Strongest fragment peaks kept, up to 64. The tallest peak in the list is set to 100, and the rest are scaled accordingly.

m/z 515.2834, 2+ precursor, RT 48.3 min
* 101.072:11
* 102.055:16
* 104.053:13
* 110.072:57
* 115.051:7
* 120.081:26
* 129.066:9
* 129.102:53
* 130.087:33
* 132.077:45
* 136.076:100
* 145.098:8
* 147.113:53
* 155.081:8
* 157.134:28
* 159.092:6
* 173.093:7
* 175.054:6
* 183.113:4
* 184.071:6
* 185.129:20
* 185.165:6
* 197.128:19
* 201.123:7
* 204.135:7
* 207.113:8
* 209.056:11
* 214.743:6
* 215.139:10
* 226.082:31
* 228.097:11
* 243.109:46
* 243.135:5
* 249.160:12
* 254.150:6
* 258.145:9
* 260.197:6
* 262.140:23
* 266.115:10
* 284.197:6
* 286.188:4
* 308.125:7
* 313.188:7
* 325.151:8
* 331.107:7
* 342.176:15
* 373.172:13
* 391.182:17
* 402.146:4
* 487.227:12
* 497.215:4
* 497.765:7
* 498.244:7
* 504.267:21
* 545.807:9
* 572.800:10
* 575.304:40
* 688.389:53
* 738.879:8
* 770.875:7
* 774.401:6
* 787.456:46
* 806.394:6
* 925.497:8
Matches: {"NQVLALEDK": "high, 99%"}
Monoisotopic mass: 1028.5502 Da
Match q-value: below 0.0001
From protein: KN motif and ankyrin repeat domain-containing protein 4 (Kank4, Q6P9J5)
Organism: Mus musculus
Ions assigned:
m/z 101.072: imm. Q
m/z 102.055: imm. E
m/z 129.102: y1-H2O
m/z 130.087: y1-NH3
m/z 147.113: y1
m/z 226.082: b2-NH3
m/z 243.109: b2
m/z 262.140: y2
m/z 284.197: int(VLA)
m/z 325.151: b3-NH3
m/z 342.176: b3
m/z 373.172: y3-H2O
m/z 391.182: y3
m/z 504.267: y4
m/z 575.304: y5
m/z 688.389: y6
m/z 787.456: y7

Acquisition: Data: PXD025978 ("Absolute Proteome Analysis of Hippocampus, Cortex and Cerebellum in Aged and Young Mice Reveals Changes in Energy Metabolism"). The sample originates from Mus musculus. Label-free total protein approach proteomics comparing young (1 month) and aged (22 month) mouse brains. Hippocampus, frontal cortex and cerebellum from five animals per age group were analysed to assess age-related changes in energy metabolism and neurotransmission proteins. Conditions of this sample: strain: C57BL/10J; extract: SDS lysate, MED FASP LysC and trypsin digest. Digestion: trypsin. Acquisition details: instrument Q Exactive HF, fragmentation HCD.